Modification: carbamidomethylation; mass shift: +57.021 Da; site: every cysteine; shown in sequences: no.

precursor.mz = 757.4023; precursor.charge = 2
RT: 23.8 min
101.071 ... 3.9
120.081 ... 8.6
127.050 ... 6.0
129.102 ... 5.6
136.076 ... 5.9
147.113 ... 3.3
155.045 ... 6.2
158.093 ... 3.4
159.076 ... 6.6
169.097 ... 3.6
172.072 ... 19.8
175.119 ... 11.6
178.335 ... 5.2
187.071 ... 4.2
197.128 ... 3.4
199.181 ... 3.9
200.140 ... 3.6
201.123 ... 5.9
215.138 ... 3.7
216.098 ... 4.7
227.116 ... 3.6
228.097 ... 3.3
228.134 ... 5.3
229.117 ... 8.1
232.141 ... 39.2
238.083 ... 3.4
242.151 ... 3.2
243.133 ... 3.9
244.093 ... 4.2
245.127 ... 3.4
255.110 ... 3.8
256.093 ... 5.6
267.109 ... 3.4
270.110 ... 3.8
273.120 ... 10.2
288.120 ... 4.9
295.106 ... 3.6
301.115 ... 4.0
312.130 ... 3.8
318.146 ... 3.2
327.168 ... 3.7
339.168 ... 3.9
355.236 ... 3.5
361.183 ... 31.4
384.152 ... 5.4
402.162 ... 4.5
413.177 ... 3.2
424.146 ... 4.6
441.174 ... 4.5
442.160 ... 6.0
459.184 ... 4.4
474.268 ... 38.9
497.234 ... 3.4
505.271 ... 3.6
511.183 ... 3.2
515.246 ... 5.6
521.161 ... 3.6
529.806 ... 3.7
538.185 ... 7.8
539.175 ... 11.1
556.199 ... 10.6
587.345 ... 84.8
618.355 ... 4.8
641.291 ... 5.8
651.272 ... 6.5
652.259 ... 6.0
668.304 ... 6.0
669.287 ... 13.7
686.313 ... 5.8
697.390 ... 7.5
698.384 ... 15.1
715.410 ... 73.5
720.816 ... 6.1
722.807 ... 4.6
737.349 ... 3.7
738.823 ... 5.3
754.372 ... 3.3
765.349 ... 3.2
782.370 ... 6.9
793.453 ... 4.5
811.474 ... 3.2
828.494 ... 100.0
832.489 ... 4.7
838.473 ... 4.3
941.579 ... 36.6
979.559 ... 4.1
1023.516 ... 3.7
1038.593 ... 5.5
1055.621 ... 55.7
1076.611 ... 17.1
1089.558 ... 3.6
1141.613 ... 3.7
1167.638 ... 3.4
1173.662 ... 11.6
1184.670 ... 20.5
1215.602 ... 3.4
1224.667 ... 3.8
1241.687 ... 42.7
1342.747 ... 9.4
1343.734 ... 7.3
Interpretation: GNTGENLLQLLEGR, very strong
Theoretical neutral mass: 1512.7896 Da
Precursor mass error: +0.3 ppm
Intensity explained: 65%
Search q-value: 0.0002
Source protein: Small ribosomal subunit protein uS4 (rpsD, Q9KP07)
Taxon: Vibrio cholerae
Precursor neutral mass: 1512.790 Da
Ions assigned:
828.494 y_7
715.410 y_6
1055.621 y_9
1241.687 y_11
232.141 y_2
474.268 y_4
941.579 y_8
361.183 y_3
1184.670 y_10
172.072 b_2
698.384 y_6-NH3
669.287 b_7-NH3
175.119 y_1
556.199 b_6-NH3
273.120 b_3
782.370 b_8-NH3
159.076 int(TG)
155.045 b_2-NH3
668.304 b_7-H2O
442.160 b_5-NH3
686.313 b_7
256.093 b_3-NH3
1038.593 y_9-NH3
228.134 int(NL)
288.120 int(TGE)
216.098 int(NT)
441.174 b_5-H2O
402.162 int(NTGE)
459.184 b_5
244.093 int(EN)
187.071 int(GE)
301.115 int(GEN)
101.071 imm(Q)
243.133 int(LE)
1224.667 y_11-NH3
270.110 int(TGE-H2O)
312.130 b_4-H2O
255.110 b_3-H2O
215.138 int(LE-CO)
1023.516 b_10-NH3
200.140 int(NL-CO)
355.236 int(LLQ)
158.093 y_1-NH3
245.127 a_3
1167.638 y_10-NH3
811.474 y_7-NH3
242.151 int(LQ)

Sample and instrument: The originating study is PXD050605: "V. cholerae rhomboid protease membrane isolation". The sample was taken from Vibrio cholerae O1 biovar El Tor str. N16961. Proteins were cut into peptides with trypsin. Acquired on Orbitrap Fusion Lumos.